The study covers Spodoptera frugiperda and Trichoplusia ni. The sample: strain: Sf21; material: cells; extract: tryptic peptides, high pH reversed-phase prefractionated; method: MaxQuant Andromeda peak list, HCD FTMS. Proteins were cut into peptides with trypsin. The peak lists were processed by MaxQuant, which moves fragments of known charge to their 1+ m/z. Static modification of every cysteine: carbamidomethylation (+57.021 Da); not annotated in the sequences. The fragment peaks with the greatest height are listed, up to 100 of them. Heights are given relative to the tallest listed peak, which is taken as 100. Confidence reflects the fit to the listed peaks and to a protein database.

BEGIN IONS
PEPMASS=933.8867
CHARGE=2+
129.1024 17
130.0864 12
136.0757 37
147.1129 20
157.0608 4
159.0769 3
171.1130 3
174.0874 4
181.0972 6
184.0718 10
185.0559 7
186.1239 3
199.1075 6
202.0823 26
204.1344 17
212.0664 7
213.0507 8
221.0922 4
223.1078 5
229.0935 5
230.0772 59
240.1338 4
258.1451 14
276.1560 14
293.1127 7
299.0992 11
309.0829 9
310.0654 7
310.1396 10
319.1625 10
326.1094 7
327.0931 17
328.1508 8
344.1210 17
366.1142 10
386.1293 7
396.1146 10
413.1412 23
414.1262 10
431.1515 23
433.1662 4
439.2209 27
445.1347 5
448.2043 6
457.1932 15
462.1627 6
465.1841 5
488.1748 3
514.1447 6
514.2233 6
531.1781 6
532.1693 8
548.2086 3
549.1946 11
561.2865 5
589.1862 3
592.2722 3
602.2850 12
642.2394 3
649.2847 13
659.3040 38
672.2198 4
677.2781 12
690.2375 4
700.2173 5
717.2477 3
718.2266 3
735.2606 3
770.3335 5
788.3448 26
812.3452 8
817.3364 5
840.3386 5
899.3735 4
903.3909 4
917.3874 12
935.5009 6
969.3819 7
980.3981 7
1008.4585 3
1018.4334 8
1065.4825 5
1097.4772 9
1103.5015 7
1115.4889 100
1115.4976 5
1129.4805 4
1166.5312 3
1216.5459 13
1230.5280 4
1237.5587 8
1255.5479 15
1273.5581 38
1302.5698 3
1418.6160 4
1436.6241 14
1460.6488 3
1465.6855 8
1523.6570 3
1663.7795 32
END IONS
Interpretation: NDNSYGTPTEEGYYEK
Confidence: very strong
Mods: none | Elemental formula: C80H111N19O33 | Monoisotopic mass: 1865.7592 Da | Error: -0.2 ppm | Backbone bonds with an ion: 14 of 15 | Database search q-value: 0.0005 | Neutral mass: 1865.759 Da | Residues the ladder does not order: N1-D2
Annotated peaks: 129.1024: y1-H2O | 130.0864: y1-NH3 | 136.0757: immonium Y | 147.1129: y1 | 159.0769: GT internal | 171.1130: TP-CO internal | 181.0972: TP-H2O internal | 199.1075: TP internal | 202.0823: a2 | 212.0664: b2-H2O | 213.0507: b2-NH3 | 221.0922: YG internal | 230.0772: b2 | 258.1451: y2-H2O | 276.1560: y2 | 293.1127: YE internal | 310.1396: PTE-H2O internal | 326.1094: b3-H2O | 327.0931: b3-NH3 | 328.1508: PTE internal | 344.1210: b3 | 413.1412: b4-H2O | 414.1262: b4-NH3 | 431.1515: b4 | 439.2209: y3 | 457.1932: PTEE internal | 602.2850: y4 | 659.3040: y5 | 677.2781: PTEEGY internal | 735.2606: b7-NH3 | 770.3335: y6-H2O | 788.3448: y6 | 899.3735: y7-H2O | 917.3874: y7 | 1018.4334: y8 | 1097.4772: y9-H2O | 1115.4889: y9 | 1216.5459: y10 | 1255.5479: y11-H2O | 1273.5581: y11 | 1418.6160: y12-H2O | 1436.6241: y12 | 1523.6570: y13